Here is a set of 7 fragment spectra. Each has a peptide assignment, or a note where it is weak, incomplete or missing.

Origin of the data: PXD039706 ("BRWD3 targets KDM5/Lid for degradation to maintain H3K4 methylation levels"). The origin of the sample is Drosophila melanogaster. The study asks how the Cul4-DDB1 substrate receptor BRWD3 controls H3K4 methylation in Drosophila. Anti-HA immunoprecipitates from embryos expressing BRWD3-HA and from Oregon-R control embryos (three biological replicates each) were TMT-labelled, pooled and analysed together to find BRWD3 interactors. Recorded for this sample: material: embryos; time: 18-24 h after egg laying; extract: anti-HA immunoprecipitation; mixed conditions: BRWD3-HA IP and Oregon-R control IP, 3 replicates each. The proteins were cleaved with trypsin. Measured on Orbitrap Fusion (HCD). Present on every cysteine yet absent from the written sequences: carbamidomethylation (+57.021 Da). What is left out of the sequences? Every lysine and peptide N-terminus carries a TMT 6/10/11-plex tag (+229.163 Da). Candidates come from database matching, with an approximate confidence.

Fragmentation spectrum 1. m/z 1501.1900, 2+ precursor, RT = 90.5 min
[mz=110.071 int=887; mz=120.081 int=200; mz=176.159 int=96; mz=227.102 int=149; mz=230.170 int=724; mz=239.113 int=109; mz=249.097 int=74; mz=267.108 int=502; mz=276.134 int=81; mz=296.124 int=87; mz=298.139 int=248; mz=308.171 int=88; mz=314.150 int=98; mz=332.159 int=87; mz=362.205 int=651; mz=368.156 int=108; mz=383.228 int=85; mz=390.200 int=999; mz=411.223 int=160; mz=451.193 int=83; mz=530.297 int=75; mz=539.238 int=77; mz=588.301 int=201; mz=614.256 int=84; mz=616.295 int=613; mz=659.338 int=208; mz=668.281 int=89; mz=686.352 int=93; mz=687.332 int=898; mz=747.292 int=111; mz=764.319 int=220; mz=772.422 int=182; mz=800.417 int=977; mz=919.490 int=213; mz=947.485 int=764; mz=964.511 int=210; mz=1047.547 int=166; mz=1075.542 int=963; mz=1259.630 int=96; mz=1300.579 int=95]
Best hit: CPEALFQPSFLGMEACGIHETTYN
How sure: very likely, 90%
Measured neutral mass: 3000.365 Da
Fragment matches:
[mz=110.071 int=887 <immonium H>; mz=120.081 int=200 <immonium F>; mz=176.159 int=96 <unknown>; mz=227.102 int=149 <int PE>; mz=230.170 int=724 <tag ion>; mz=239.113 int=109 <int HE-28>; mz=249.097 int=74 <int HE-18>; mz=267.108 int=502 <int HE>; mz=276.134 int=81 <int FQ>; mz=296.124 int=87 <y(2)>; mz=298.139 int=248 <int PEA>; mz=308.171 int=88 <int GIH>; mz=314.150 int=98 <int PSF-18>; mz=332.159 int=87 <int PSF>; mz=362.205 int=651 <a(1)>; mz=368.156 int=108 <int HET>; mz=383.228 int=85 <unknown>; mz=390.200 int=999 <b(1)>; mz=411.223 int=160 <int PEAL>; mz=451.193 int=83 <unknown>; mz=530.297 int=75 <unknown>; mz=539.238 int=77 <unknown>; mz=588.301 int=201 <a(3)>; mz=614.256 int=84 <unknown>; mz=616.295 int=613 <b(3)>; mz=659.338 int=208 <a(4)>; mz=668.281 int=89 <unknown>; mz=686.352 int=93 <int PEALFQ>; mz=687.332 int=898 <b(4)>; mz=747.292 int=111 <y(6)-17>; mz=764.319 int=220 <y(6)>; mz=772.422 int=182 <a(5)>; mz=800.417 int=977 <b(5)>; mz=919.490 int=213 <a(6)>; mz=947.485 int=764 <b(6)>; mz=964.511 int=210 <unknown>; mz=1047.547 int=166 <a(7)>; mz=1075.542 int=963 <b(7)>; mz=1259.630 int=96 <b(9)>; mz=1300.579 int=95 <unknown>]

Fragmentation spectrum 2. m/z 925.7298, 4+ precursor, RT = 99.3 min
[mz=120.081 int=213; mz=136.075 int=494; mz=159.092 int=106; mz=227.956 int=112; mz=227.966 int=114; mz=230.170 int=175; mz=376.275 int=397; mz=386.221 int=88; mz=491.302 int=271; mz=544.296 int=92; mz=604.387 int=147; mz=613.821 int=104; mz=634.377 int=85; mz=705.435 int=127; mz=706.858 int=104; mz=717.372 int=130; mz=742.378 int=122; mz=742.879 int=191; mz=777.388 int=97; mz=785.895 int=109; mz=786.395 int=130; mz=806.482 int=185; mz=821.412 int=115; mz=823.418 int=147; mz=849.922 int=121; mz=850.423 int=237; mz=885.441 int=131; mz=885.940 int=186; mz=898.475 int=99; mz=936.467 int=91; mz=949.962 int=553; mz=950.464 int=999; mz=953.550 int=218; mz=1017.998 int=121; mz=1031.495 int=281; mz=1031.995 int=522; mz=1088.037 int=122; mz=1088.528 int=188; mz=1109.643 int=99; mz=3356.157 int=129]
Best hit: SERDPANINWASAGAEYIVESTGVFTTIDK
How sure: near certain, 99%
Measured neutral mass: 3698.890 Da
Fragment matches:
[mz=120.081 int=213 <immonium F>; mz=136.075 int=494 <immonium Y>; mz=159.092 int=106 <immonium W>; mz=227.956 int=112 <unknown>; mz=227.966 int=114 <unknown>; mz=230.170 int=175 <tag ion>; mz=376.275 int=397 <y(1)>; mz=386.221 int=88 <unknown>; mz=491.302 int=271 <y(2)>; mz=544.296 int=92 <unknown>; mz=604.387 int=147 <y(3)>; mz=613.821 int=104 <b(9)^2>; mz=634.377 int=85 <unknown>; mz=705.435 int=127 <y(4)>; mz=706.858 int=104 <b(10)^2>; mz=717.372 int=130 <b(4)>; mz=742.378 int=122 <b(11)^2>; mz=742.879 int=191 <b(11)^2 isotope>; mz=777.388 int=97 <unknown>; mz=785.895 int=109 <b(12)^2>; mz=786.395 int=130 <b(12)^2 isotope>; mz=806.482 int=185 <y(5)>; mz=821.412 int=115 <b(13)^2>; mz=823.418 int=147 <unknown>; mz=849.922 int=121 <b(14)^2>; mz=850.423 int=237 <b(14)^2 isotope>; mz=885.441 int=131 <b(15)^2>; mz=885.940 int=186 <b(15)^2 isotope>; mz=898.475 int=99 <unknown>; mz=936.467 int=91 <unknown>; mz=949.962 int=553 <b(16)^2>; mz=950.464 int=999 <b(16)^2 isotope>; mz=953.550 int=218 <y(6)>; mz=1017.998 int=121 <unknown>; mz=1031.495 int=281 <b(17)^2>; mz=1031.995 int=522 <b(17)^2 isotope>; mz=1088.037 int=122 <b(18)^2>; mz=1088.528 int=188 <unknown>; mz=1109.643 int=99 <y(8)>; mz=3356.157 int=129 <unknown>]

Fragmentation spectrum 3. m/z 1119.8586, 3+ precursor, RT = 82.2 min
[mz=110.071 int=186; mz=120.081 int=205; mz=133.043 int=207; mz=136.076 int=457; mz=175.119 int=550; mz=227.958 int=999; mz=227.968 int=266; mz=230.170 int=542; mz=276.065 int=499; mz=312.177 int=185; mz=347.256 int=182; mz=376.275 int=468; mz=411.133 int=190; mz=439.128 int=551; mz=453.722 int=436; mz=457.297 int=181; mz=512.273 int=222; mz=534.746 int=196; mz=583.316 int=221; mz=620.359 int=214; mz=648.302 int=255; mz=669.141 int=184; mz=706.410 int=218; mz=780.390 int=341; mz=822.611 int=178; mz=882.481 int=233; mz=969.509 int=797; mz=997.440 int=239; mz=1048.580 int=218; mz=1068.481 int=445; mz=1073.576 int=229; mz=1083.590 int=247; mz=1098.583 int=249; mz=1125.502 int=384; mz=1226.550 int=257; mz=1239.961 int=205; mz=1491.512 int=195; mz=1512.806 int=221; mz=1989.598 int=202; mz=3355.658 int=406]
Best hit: NIYCCGAGTAADTEMTTDLISSQLELHR via the M+1 peak
How sure: very likely, 90%
Measured neutral mass: 3356.554 Da (M+1 peak)
Fragment matches:
[mz=110.071 int=186 <immonium H>; mz=120.081 int=205 <unknown>; mz=133.043 int=207 <immonium C(cam)>; mz=136.076 int=457 <immonium Y>; mz=175.119 int=550 <y(1)>; mz=227.958 int=999 <unknown>; mz=227.968 int=266 <unknown>; mz=230.170 int=542 <tag ion>; mz=276.065 int=499 <unknown>; mz=312.177 int=185 <y(2)>; mz=347.256 int=182 <unknown>; mz=376.275 int=468 <unknown>; mz=411.133 int=190 <unknown>; mz=439.128 int=551 <unknown>; mz=453.722 int=436 <unknown>; mz=457.297 int=181 <b(2)>; mz=512.273 int=222 <unknown>; mz=534.746 int=196 <unknown>; mz=583.316 int=221 <unknown>; mz=620.359 int=214 <b(3)>; mz=648.302 int=255 <unknown>; mz=669.141 int=184 <unknown>; mz=706.410 int=218 <unknown>; mz=780.390 int=341 <b(4)>; mz=822.611 int=178 <unknown>; mz=882.481 int=233 <y(7)>; mz=969.509 int=797 <y(8)>; mz=997.440 int=239 <b(6)>; mz=1048.580 int=218 <unknown>; mz=1068.481 int=445 <b(7)>; mz=1073.576 int=229 <unknown>; mz=1083.590 int=247 <unknown>; mz=1098.583 int=249 <unknown>; mz=1125.502 int=384 <b(8)>; mz=1226.550 int=257 <b(9)>; mz=1239.961 int=205 <unknown>; mz=1491.512 int=195 <unknown>; mz=1512.806 int=221 <y(13)>; mz=1989.598 int=202 <unknown>; mz=3355.658 int=406 <unknown>]

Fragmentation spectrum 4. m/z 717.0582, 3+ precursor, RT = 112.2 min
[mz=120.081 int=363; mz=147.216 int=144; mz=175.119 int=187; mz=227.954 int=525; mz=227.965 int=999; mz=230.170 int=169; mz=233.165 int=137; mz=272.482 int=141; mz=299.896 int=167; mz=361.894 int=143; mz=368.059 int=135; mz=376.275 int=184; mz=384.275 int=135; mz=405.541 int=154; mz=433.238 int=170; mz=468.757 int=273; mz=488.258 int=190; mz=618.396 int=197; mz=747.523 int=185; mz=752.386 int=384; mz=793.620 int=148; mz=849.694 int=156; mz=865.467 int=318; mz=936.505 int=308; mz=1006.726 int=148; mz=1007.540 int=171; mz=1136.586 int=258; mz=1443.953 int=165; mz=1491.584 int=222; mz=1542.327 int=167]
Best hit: VMEYLAAEVLELAGNAAR
How sure: very likely, 90%
Measured neutral mass: 2148.153 Da
Fragment matches:
[mz=120.081 int=363 <unknown>; mz=147.216 int=144 <unknown>; mz=175.119 int=187 <y(1)>; mz=227.954 int=525 <unknown>; mz=227.965 int=999 <unknown>; mz=230.170 int=169 <tag ion>; mz=233.165 int=137 <unknown>; mz=272.482 int=141 <unknown>; mz=299.896 int=167 <unknown>; mz=361.894 int=143 <unknown>; mz=368.059 int=135 <unknown>; mz=376.275 int=184 <unknown>; mz=384.275 int=135 <unknown>; mz=405.541 int=154 <unknown>; mz=433.238 int=170 <unknown>; mz=468.757 int=273 <unknown>; mz=488.258 int=190 <y(5)>; mz=618.396 int=197 <unknown>; mz=747.523 int=185 <unknown>; mz=752.386 int=384 <b(4)>; mz=793.620 int=148 <unknown>; mz=849.694 int=156 <unknown>; mz=865.467 int=318 <b(5)>; mz=936.505 int=308 <b(6)>; mz=1006.726 int=148 <unknown>; mz=1007.540 int=171 <b(7)>; mz=1136.586 int=258 <b(8)>; mz=1443.953 int=165 <unknown>; mz=1491.584 int=222 <unknown>; mz=1542.327 int=167 <unknown>]

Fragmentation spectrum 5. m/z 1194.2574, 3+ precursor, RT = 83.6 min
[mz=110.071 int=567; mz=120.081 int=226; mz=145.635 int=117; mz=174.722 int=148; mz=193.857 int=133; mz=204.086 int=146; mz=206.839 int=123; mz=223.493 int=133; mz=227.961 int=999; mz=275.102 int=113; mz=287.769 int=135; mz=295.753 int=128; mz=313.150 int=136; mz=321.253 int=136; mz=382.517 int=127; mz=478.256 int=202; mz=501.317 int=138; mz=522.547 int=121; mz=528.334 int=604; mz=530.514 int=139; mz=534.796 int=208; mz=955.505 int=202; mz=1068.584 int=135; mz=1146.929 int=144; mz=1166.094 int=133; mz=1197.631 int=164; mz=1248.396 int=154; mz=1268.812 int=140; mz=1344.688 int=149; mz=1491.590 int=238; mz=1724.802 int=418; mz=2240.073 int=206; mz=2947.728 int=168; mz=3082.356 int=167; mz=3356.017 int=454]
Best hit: QGLPSQDLEFVQFHPTGIYGAGCLITEGCR via the M+1 peak
How sure: toss-up, 60%
Measured neutral mass: 3579.750 Da (M+1 peak)
Fragment matches:
[mz=110.071 int=567 <immonium H>; mz=120.081 int=226 <immonium F>; mz=145.635 int=117 <unknown>; mz=174.722 int=148 <unknown>; mz=193.857 int=133 <unknown>; mz=204.086 int=146 <unknown>; mz=206.839 int=123 <unknown>; mz=223.493 int=133 <unknown>; mz=227.961 int=999 <unknown>; mz=275.102 int=113 <unknown>; mz=287.769 int=135 <unknown>; mz=295.753 int=128 <unknown>; mz=313.150 int=136 <int PSQ>; mz=321.253 int=136 <unknown>; mz=382.517 int=127 <unknown>; mz=478.256 int=202 <unknown>; mz=501.317 int=138 <unknown>; mz=522.547 int=121 <unknown>; mz=528.334 int=604 <b(3)>; mz=530.514 int=139 <unknown>; mz=534.796 int=208 <unknown>; mz=955.505 int=202 <b(7)>; mz=1068.584 int=135 <b(8)>; mz=1146.929 int=144 <unknown>; mz=1166.094 int=133 <unknown>; mz=1197.631 int=164 <b(9)>; mz=1248.396 int=154 <unknown>; mz=1268.812 int=140 <unknown>; mz=1344.688 int=149 <b(10)>; mz=1491.590 int=238 <unknown>; mz=1724.802 int=418 <y(16)>; mz=2240.073 int=206 <unknown>; mz=2947.728 int=168 <unknown>; mz=3082.356 int=167 <unknown>; mz=3356.017 int=454 <unknown>]

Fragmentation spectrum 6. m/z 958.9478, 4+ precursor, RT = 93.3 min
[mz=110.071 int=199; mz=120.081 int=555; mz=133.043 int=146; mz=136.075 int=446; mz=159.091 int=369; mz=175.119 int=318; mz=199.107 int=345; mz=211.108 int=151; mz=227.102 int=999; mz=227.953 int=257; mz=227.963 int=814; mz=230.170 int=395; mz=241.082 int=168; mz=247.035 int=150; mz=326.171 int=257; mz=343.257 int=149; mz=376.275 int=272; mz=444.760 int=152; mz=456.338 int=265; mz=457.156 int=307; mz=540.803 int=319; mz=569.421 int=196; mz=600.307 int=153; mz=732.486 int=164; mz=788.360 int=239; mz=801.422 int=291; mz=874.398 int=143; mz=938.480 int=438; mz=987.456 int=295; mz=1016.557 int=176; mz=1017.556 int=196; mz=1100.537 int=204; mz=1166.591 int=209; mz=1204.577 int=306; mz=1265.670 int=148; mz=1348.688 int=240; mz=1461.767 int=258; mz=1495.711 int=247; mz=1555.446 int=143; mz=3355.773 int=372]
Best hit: AAGDDEAQLVDENFCTSLEYGLPPTGGFGMGIDR via the M+1 peak
How sure: toss-up, 55%
Measured neutral mass: 3831.762 Da (M+1 peak)
Fragment matches:
[mz=110.071 int=199 <unknown>; mz=120.081 int=555 <immonium F>; mz=133.043 int=146 <immonium C(cam)>; mz=136.075 int=446 <immonium Y>; mz=159.091 int=369 <unknown>; mz=175.119 int=318 <y(1)>; mz=199.107 int=345 <unknown>; mz=211.108 int=151 <unknown>; mz=227.102 int=999 <unknown>; mz=227.953 int=257 <unknown>; mz=227.963 int=814 <unknown>; mz=230.170 int=395 <tag ion>; mz=241.082 int=168 <unknown>; mz=247.035 int=150 <unknown>; mz=326.171 int=257 <unknown>; mz=343.257 int=149 <unknown>; mz=376.275 int=272 <unknown>; mz=444.760 int=152 <unknown>; mz=456.338 int=265 <unknown>; mz=457.156 int=307 <unknown>; mz=540.803 int=319 <unknown>; mz=569.421 int=196 <unknown>; mz=600.307 int=153 <unknown>; mz=732.486 int=164 <unknown>; mz=788.360 int=239 <b(6)>; mz=801.422 int=291 <unknown>; mz=874.398 int=143 <unknown>; mz=938.480 int=438 <unknown>; mz=987.456 int=295 <b(8)>; mz=1016.557 int=176 <unknown>; mz=1017.556 int=196 <unknown>; mz=1100.537 int=204 <b(9)>; mz=1166.591 int=209 <unknown>; mz=1204.577 int=306 <y(12)>; mz=1265.670 int=148 <unknown>; mz=1348.688 int=240 <unknown>; mz=1461.767 int=258 <unknown>; mz=1495.711 int=247 <unknown>; mz=1555.446 int=143 <unknown>; mz=3355.773 int=372 <unknown>]

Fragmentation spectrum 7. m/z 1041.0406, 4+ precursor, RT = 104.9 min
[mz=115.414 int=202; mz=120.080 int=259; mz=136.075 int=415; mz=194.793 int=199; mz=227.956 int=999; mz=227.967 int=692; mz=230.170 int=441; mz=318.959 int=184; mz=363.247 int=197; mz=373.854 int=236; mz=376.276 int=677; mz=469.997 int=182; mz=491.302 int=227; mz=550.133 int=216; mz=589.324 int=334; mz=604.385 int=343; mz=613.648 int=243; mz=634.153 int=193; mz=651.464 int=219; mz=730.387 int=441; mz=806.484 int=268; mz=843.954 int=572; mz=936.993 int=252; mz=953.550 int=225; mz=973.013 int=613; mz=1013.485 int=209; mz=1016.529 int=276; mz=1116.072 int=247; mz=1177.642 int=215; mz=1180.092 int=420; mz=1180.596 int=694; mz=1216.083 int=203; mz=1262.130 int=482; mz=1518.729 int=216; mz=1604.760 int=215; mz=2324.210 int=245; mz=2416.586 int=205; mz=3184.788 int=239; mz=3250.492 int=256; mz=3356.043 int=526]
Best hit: unassigned
Measured neutral mass: 4160.133 Da